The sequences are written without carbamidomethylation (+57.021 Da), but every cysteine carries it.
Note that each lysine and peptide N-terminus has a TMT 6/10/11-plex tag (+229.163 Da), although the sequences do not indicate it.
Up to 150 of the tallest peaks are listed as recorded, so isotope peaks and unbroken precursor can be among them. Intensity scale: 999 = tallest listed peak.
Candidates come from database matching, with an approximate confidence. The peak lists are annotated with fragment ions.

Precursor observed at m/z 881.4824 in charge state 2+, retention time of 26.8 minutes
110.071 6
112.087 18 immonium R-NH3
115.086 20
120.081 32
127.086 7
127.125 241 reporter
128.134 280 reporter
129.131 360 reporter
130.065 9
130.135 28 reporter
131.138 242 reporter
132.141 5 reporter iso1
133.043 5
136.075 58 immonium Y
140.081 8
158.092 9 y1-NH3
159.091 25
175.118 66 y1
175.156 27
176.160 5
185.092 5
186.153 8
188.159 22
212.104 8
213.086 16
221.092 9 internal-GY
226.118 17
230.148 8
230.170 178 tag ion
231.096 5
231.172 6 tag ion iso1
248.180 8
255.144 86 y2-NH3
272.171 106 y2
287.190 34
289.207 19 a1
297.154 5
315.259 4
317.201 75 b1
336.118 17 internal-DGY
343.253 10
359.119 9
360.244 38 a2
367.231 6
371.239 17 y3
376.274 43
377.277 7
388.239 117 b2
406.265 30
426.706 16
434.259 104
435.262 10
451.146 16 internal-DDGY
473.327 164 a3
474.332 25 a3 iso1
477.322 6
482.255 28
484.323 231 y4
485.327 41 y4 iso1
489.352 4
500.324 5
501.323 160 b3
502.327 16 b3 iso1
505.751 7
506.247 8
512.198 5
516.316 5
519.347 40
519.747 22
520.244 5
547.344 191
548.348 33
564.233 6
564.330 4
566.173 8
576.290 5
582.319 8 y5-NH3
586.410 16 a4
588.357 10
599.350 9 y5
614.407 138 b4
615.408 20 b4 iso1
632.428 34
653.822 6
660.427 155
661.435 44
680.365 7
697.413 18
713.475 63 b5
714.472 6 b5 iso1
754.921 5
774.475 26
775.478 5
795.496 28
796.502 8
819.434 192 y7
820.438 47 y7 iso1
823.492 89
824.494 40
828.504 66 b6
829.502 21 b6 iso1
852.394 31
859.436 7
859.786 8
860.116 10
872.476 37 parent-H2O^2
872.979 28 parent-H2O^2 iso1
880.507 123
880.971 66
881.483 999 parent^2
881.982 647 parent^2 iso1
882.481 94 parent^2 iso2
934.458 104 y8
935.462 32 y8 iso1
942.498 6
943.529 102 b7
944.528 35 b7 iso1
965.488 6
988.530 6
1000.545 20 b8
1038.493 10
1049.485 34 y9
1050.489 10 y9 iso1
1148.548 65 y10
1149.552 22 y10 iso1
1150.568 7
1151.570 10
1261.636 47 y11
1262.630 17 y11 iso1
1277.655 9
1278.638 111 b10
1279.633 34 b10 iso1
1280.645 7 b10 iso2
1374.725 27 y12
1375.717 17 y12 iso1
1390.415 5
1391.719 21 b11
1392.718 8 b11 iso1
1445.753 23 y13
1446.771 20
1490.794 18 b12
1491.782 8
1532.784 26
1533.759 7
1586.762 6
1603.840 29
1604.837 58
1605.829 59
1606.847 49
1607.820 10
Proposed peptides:
* SALIVDDGYDLVPR (99%)
Molecular formula: C76[13C]4H129N18[15N]O25
Share of listed intensity explained: 75%
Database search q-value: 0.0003
Protein match: Response receiver domain-containing protein (D0Y83_01760, A0A5P6N877)
Residues: 14-27
Observed mass: 1760.950 Da
Stretches of unproven order: none

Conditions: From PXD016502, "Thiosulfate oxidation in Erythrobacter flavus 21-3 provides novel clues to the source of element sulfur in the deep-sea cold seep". The biological source of the sample is Qipengyuania flava. The digestion used trypsin. Fragmentation: HCD; instrument: Q Exactive Plus.